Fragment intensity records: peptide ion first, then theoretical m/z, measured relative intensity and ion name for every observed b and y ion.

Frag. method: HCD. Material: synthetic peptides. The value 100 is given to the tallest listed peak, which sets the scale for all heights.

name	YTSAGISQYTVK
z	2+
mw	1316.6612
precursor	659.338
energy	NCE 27
Product m/z|rel. int.|label
147.113|7|y1
246.181|5|y2
265.118|48|b2
347.229|8|y3
352.150|5|b3
363.195|1|y6++
419.737|1|y7++
423.187|3|b4
448.248|2|y8++
480.209|6|b5
483.766|2|y9++
510.292|8|y4
527.282|7|y10++
577.806|4|y11++
593.293|4|b6
638.351|9|y5
680.325|1|b7
725.383|68|y6
808.384|2|b8
838.467|18|y7
895.488|73|y8
966.525|29|y9
971.447|1|b9
1053.557|100|y10
1072.495|1|b10
1154.605|13|y11
1171.563|1|b11

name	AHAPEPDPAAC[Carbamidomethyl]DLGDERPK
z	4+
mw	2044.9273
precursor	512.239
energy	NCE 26
Product m/z|rel. int.|label
147.113|16|y1
209.103|8|b2
244.166|4|y2
280.140|17|b3
359.661|8|b7++
407.725|5|y7++
408.188|5|b8++
443.547|52|y12+++
506.236|54|b5
514.240|6|y14+++
529.309|6|y4
545.253|7|y9++
580.772|17|y10++
616.290|14|y11++
644.336|6|y5
664.817|100|y12++
701.358|8|y6
718.315|15|b7
722.330|5|y13++
770.857|5|y14++
814.442|4|y7

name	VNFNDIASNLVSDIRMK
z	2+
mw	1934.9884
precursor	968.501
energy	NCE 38
Product m/z|rel. int.|label
147.113|9|y1
214.119|54|b2
278.153|2|y2
361.187|13|b3
434.254|14|y3
547.338|100|y4
590.257|9|b5
662.365|9|y5
749.397|24|y6
848.466|18|y7
961.550|11|y8
1088.537|3|b10
1162.625|40|y10
1233.662|51|y11
1346.746|12|y12
1461.773|7|y13
1575.816|3|y14

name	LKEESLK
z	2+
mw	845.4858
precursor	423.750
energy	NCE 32
Product m/z|rel. int.|label
147.113|28|y1
242.186|11|b2
260.197|7|y2
347.229|18|y3
367.208|38|y6++
371.229|5|b3
476.271|16|y4
587.304|29|b5
605.314|100|y5
733.409|52|y6

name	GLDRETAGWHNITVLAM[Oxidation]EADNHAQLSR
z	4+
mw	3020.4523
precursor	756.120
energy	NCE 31
Product m/z|rel. int.|label
171.113|2|b2
175.119|22|y1
262.151|12|y2
286.140|2|b3
286.145|2|b5++
356.198|12|y6++
375.235|12|y3
413.220|13|y7++
470.733|4|y8++
493.738|2|b9++
503.294|19|y4
506.252|13|y9++
562.268|44|b10++
570.773|6|y10++
571.283|7|b5
574.331|34|y5
619.289|100|b11++
644.291|7|y11++
675.831|28|b12++
679.337|10|y18+++
679.810|9|y12++
711.390|13|y6
726.355|16|b13++
736.352|36|y13++
741.364|4|y19+++
743.368|12|b7
775.889|19|b14++
785.886|10|y14++
800.390|14|b8
825.433|13|y7
832.431|17|b15++
836.410|21|y15++
867.950|15|b16++
892.952|9|y16++
940.460|18|y8
941.467|11|b17++
949.973|6|y17++
986.469|36|b9
1011.497|11|y9
1018.503|4|y18++
1123.528|5|b10
1140.539|10|y10
1287.575|4|y11
1358.612|5|y12
1471.696|3|y13

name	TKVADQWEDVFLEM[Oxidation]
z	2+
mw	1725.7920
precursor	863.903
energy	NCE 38
Product m/z|rel. int.|label
166.053|100|y1
230.150|15|b2
295.096|26|y2
329.218|9|b3
400.255|9|b4
408.180|11|y3
479.735|1|b8++
515.282|11|b5
537.249|6|b9++
555.248|5|y4
643.341|8|b6
829.420|6|b7
958.463|5|b8
1073.490|23|b9
1172.558|12|b10
1319.627|5|b11

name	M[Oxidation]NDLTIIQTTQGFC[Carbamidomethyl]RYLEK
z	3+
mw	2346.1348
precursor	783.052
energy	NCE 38
Product m/z|rel. int.|label
147.113|40|y1
262.086|81|b2
276.155|32|y2
377.113|100|b3
389.239|7|y3
490.197|15|b4
552.303|5|y4
591.244|4|b5
651.319|14|y10++
701.843|11|y11++
708.404|13|y5
765.872|22|y12++
822.414|25|y13++
868.435|22|y6
878.956|4|y14++
929.480|12|y15++
1015.503|14|y7
1072.524|75|y8
1200.583|32|y9
1301.631|35|y10
1402.678|56|y11
1530.737|34|y12
1643.821|13|y13

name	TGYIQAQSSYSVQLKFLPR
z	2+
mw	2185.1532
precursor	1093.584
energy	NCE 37
Product m/z|rel. int.|label
159.076|5|b2
175.119|27|y1
272.172|30|y2
322.140|100|b3
385.256|16|y3
532.324|11|y4
660.419|20|y5
773.503|11|y6
901.562|21|y7
1087.662|30|y9
1250.726|26|y10
1337.758|21|y11
1424.790|50|y12
1552.848|34|y13
1623.885|39|y14
1751.944|18|y15

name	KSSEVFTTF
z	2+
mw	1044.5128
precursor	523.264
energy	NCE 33
Product m/z|rel. int.|label
166.086|100|y1
216.134|2|b2
267.134|55|y2
303.166|2|b3
368.182|4|y3
390.200|2|b7++
432.209|12|b4
515.250|5|y4
531.277|40|b5
614.318|5|y5
678.346|26|b6
743.361|3|y6
779.393|22|b7
880.441|15|b8

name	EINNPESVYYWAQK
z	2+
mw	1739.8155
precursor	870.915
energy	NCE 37
Product m/z|rel. int.|label
147.113|29|y1
243.134|32|b2
275.171|40|y2
346.208|92|y3
357.177|20|b3
471.220|6|b4
532.288|100|y4
635.809|5|y10++
695.351|60|y5
858.414|59|y6
957.483|15|y7
1044.515|29|y8
1173.557|12|y9
1270.610|29|y10

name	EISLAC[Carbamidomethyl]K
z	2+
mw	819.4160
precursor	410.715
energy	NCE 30
Product m/z|rel. int.|label
147.113|16|y1
243.134|4|b2
246.136|3|y4++
289.652|3|y5++
307.143|50|y2
378.181|100|y3
491.265|23|y4
578.297|97|y5
691.381|2|y6

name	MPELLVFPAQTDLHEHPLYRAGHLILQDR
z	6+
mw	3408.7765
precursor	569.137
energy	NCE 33
Product m/z|rel. int.|label
175.119|54|y1
229.101|8|b2
266.148|5|y4++
290.146|5|y2
322.690|3|y5++
358.143|31|b3
379.232|2|y6++
418.204|28|y3
447.761|3|y7++
471.227|47|b4
511.791|1|y9++
517.963|29|y13+++
531.289|78|y4
563.650|16|y14+++
584.311|81|b5
589.841|2|y10++
606.664|7|y15+++
620.310|1|b16+++
644.373|26|y5
652.350|24|y16+++
671.373|8|y11++
683.380|83|b6
690.045|28|y17+++
727.915|7|y12++
728.387|19|y18+++
757.457|7|y6
762.070|48|y19+++
776.441|100|y13++
796.911|2|b14++
804.756|27|y20+++
828.435|62|y21+++
830.448|10|b7
844.971|34|y14++
860.786|4|y22+++
909.492|23|y15++
951.537|2|y8
978.022|12|y16++
1022.574|3|y9
1034.564|4|y17++
1092.077|4|y18++
1142.601|4|y19++

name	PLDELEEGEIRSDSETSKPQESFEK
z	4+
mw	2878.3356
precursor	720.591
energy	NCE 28
Product m/z|rel. int.|label
147.113|24|y1
211.144|43|b2
276.155|7|y2
326.171|27|b3
432.709|23|y7++
455.214|18|b4
496.756|6|y8++
510.256|7|y4
568.298|10|b5
590.796|11|y10++
623.306|12|y16+++
639.298|5|y5
655.317|9|y11++
685.327|23|y18+++
697.340|11|b6
698.833|12|y12++
728.341|18|y19+++
771.356|24|y20+++
809.050|27|y21+++
826.383|9|b7
850.386|9|b15++
852.065|15|y22+++
864.410|61|y7
890.407|100|y23+++
928.102|24|y24+++
934.455|8|y16++
1156.530|9|y20++